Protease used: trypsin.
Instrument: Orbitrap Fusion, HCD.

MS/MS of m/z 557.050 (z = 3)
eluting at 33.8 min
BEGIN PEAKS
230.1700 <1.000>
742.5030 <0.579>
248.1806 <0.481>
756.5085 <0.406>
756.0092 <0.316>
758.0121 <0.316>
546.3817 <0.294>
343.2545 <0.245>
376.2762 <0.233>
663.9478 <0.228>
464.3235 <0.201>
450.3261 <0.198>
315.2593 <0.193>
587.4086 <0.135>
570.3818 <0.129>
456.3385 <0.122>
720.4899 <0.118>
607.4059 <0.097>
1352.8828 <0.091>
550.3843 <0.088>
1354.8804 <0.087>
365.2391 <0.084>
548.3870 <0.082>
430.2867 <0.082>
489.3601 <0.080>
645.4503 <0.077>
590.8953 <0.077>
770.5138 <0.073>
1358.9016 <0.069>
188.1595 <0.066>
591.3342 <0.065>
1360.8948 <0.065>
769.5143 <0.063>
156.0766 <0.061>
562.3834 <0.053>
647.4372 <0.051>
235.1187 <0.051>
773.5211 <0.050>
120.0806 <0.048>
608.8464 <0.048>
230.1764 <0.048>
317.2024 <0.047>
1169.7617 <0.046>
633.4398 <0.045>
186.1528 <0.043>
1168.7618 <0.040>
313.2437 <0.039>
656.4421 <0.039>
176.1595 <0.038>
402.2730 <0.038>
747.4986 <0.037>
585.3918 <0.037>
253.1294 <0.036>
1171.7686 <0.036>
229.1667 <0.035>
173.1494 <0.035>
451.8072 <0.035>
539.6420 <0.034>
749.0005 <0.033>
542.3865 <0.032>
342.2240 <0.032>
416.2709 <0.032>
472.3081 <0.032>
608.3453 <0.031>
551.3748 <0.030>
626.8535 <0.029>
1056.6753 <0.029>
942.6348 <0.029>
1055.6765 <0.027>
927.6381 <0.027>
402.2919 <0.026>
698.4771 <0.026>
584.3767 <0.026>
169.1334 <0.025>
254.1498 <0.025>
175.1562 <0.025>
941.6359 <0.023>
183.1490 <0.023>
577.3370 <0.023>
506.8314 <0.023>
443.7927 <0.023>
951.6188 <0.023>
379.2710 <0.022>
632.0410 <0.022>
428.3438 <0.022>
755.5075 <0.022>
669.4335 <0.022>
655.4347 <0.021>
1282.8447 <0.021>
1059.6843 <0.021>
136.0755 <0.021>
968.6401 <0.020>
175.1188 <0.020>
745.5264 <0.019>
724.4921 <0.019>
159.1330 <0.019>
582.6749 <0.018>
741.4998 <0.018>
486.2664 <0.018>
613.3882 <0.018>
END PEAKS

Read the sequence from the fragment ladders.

Precursor (3+) at m/z 557.050: neutral mass 1668.128 Da.

For the y series, read from the C-terminus and start from water plus a proton (19.018):
y1 376.2762: +357.2584 = K(+229.16)
y2 489.3601: +113.0839 = L/I
y3 546.3817: +57.0216 = G
y4 645.4503: +99.0686 = V
y5 742.5030: +97.0527 = P
Intact peptide (MH+) less the final y ion: 926.63 = unidentified residues

Reading from the N-terminal end, the b series starts at a proton (1.007):
b1 343.2545: +342.2472 = L/I with the terminal +229.16
b2 456.3385: +113.0840 = L/I
b3 570.3818: +114.0433 = N
b4 927.6381: +357.2563 = K(+229.16)

The spectrum is assigned to (+229.16)-ILNK(+229.16)PVGLK(+229.16), calculated mass 1668.127 Da. Telling L from I takes more than these masses.

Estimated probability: 99%
Ions assigned: tag ion at 230.1700, int. PVG at 254.1498, a1 at 315.2593, b1 at 343.2545, y1 at 376.2762, a2 at 428.3438, b2 at 456.3385, b4 2+ at 464.3235, y2 at 489.3601, a3 at 542.3865, y3 at 546.3817, y6 2+ at 550.3843, prec-NH3 3+ at 551.3748, b6 2+ at 562.3834, b3 at 570.3818, int. LNK(+229.16) at 585.3918, b7 2+ at 590.8953, y7 2+ at 607.4059, y4 at 645.4503, b8 2+ at 647.4372, y8-NH3 2+ at 655.4347, y8 2+ at 663.9478, y5 at 742.5030, b4 at 927.6381